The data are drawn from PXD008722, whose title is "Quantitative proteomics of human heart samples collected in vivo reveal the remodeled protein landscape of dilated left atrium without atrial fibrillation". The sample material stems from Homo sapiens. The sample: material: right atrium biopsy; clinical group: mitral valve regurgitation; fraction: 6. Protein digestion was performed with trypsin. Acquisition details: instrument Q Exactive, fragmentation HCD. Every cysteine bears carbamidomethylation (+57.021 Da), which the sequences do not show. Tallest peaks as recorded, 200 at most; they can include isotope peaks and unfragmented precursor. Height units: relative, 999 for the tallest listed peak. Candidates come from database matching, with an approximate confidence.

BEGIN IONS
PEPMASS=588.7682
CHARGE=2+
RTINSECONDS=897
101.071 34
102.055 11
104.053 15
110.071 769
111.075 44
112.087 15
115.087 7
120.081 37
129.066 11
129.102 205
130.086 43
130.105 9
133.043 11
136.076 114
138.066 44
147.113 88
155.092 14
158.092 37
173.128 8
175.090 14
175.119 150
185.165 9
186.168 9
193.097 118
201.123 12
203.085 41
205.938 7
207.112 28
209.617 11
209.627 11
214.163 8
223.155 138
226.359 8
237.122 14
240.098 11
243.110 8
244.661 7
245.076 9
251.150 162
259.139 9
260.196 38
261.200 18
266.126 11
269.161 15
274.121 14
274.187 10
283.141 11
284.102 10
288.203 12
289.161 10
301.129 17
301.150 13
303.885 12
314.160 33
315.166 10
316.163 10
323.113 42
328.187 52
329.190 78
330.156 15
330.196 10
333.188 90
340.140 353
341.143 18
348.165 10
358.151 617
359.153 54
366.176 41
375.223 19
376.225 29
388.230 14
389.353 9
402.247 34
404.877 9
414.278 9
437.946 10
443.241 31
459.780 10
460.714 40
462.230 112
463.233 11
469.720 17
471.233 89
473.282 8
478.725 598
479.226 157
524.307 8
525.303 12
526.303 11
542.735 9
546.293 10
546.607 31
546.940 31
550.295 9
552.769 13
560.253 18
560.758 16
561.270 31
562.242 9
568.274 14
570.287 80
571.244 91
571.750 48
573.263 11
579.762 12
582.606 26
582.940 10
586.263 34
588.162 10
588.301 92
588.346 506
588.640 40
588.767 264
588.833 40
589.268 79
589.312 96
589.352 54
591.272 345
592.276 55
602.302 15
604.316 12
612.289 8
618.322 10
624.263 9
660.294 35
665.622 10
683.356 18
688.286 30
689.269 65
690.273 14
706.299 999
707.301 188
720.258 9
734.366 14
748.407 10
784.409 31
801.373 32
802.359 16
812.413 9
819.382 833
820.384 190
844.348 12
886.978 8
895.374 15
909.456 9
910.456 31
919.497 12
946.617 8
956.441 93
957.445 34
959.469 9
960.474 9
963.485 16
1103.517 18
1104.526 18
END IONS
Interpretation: GYHLN[Deamidated]EEGTR
ID confidence: 99%
Modified residues: deamidation on N5; Formula: C49H73N15O19; Error: +1.0 ppm; Share of listed intensity explained: 71%; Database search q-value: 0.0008; Protein: Fibulin-1 (FBLN1, P23142); Precursor neutral mass: 1175.522 Da
Explained peaks: 175.119 y1, 333.188 y3, 462.230 y4, 591.272 y5, 706.299 y6, 819.382 y7, 956.441 y8, 478.725 y8++, 560.253 y9++, 358.151 b3, 471.233 b4, 586.263 b5, 844.348 b7, 158.092 y1-NH3, 259.139 y2-NH3, 316.163 y3-NH3, 573.263 y5-H2O, 688.286 y6-H2O, 689.269 y6-NH3, 801.373 y7-H2O, 802.359 y7-NH3, 469.720 y8-H2O++, 340.140 b3-H2O, 193.097 a2, 330.156 a3, 443.241 a4, 579.762 parent-H2O++, 588.767 parent++, 223.155 internal-HL-CO, 245.076 internal-N[Deamidated]E, 251.150 internal-HL, 301.129 internal-YH, 366.176 internal-HLN[Deamidated], 102.055 imm(E), 110.071 imm(H), 112.087 imm(R-NH3), 136.076 imm(Y), 111.075 imm(H) isotope, 341.143 b3-H2O isotope, 359.153 b3 isotope, 463.233 y4 isotope, 479.226 y8++ isotope, 560.758 y9++ isotope, 589.268 parent++ isotope, 592.276 y5 isotope, 690.273 y6-NH3 isotope, 707.301 y6 isotope, 820.384 y7 isotope, 957.445 y8 isotope